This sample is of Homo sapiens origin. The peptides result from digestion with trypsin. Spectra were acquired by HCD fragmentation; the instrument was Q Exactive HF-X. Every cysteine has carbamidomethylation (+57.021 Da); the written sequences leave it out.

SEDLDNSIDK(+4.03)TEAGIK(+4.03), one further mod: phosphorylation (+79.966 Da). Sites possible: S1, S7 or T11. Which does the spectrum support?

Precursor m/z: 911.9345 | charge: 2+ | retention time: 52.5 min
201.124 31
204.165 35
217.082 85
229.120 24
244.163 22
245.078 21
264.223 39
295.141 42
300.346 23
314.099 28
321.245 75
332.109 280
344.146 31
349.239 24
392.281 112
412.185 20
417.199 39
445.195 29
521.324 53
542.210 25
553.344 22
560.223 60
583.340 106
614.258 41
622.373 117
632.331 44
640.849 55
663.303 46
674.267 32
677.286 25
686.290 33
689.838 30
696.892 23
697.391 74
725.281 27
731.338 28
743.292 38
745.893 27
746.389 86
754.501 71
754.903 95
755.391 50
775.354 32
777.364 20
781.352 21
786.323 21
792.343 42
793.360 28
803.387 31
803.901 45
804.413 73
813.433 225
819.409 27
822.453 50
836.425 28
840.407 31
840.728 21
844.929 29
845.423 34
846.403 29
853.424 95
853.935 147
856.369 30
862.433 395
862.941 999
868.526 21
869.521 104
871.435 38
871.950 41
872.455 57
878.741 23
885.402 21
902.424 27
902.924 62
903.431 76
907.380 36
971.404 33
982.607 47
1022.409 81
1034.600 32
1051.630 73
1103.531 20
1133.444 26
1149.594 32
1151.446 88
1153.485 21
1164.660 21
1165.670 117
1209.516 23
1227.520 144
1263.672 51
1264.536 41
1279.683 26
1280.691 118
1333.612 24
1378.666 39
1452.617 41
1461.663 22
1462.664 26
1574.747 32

ion(s): y6 at 622.373, y7 at 754.501 and y8 at 869.521 | fits: S7 | does not fit: T11. The ion evidence from b2 at 217.082, b3 at 332.109 and y13 2+ at 746.389 matches a modified S7 and not a modification on S1. SEDLDNS(+79.97)IDK(+4.03)TEAGIK(+4.03), modified at S7.

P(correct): 99%
Fragment assignments:
264.223,y2
321.245,y3
392.281,y4
521.324,y5
622.373,y6
754.501,y7
869.521,y8
982.607,y9
1149.594,y10
632.331,y11 2+
1378.666,y12
689.838,y12 2+
746.389,y13 2+
803.901,y14 2+
217.082,b2
332.109,b3
445.195,b4
560.223,b5
674.267,b6
1051.630,y10-H3PO4
1165.670,y11-H3PO4
583.340,y11-H3PO4 2+
1280.691,y12-H3PO4
640.849,y12-H3PO4 2+
697.391,y13-H3PO4 2+
754.903,y14-H3PO4 2+
314.099,b3-H2O
542.210,b5-H2O
743.292,b7-H3PO4
856.369,b8-H3PO4
971.404,b9-H3PO4
1103.531,b10-H3PO4
1333.612,b12-H3PO4
1461.663,b14-H3PO4
731.338,b14-H3PO4 2+
1574.747,b15-H3PO4
417.199,a4
862.941,precursor-H3PO4 2+
902.924,precursor-H2O 2+
903.431,precursor-NH3 2+
201.124,DL-CO internal
229.120,DL internal
245.078,ED internal
344.146,DLD internal
1462.664,b14-H3PO4 13C